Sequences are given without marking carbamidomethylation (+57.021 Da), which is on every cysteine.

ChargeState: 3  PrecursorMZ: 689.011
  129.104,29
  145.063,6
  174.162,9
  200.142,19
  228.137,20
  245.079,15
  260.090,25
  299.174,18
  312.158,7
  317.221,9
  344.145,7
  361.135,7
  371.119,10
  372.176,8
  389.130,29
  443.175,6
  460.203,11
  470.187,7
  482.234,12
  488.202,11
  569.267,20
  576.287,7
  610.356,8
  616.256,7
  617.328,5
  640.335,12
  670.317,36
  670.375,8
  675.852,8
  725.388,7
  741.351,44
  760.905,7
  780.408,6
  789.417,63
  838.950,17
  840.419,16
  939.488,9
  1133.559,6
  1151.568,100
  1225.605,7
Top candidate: SGDEVGAVAKPDVVATSGSYR
Estimated probability: 99%
Modified residues: none | Molecular formula: C87H141N25O33 | Calculated monoisotopic mass: 2064.0124 Da | Matched intensity: 75% | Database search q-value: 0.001 | Precursor neutral mass: 2064.011 Da | Specificity: one end was not made by the enzyme
Explained peaks:
- b2, 145.063
- b3, 260.090
- internal DEV, 344.145
- a4, 361.135
- b4-18, 371.119
- b4, 389.130
- a5, 460.203
- b5-18, 470.187
- y4, 482.234
- b5, 488.202
- y5, 569.267
- y11^2+, 576.287
- b7, 616.256
- y12^2+, 640.335
- y6, 670.317
- y13^2+, 675.852
- y14^2+, 725.388
- y7, 741.351
- y15^2+, 760.905
- y16-18^2+, 780.408
- y16^2+, 789.417
- y17^2+, 838.950
- y8, 840.419
- y9, 939.488
- y11-18, 1133.559
- y11, 1151.568
- b13, 1225.605

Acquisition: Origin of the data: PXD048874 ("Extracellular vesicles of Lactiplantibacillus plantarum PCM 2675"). Experimental condition: organism: Lactiplantibacillus plantarum; strain: PCM 2675; material: extracellular vesicles; medium: MRS agar. The peptides result from digestion with trypsin. Measurements were performed with Q Exactive HF as the instrument.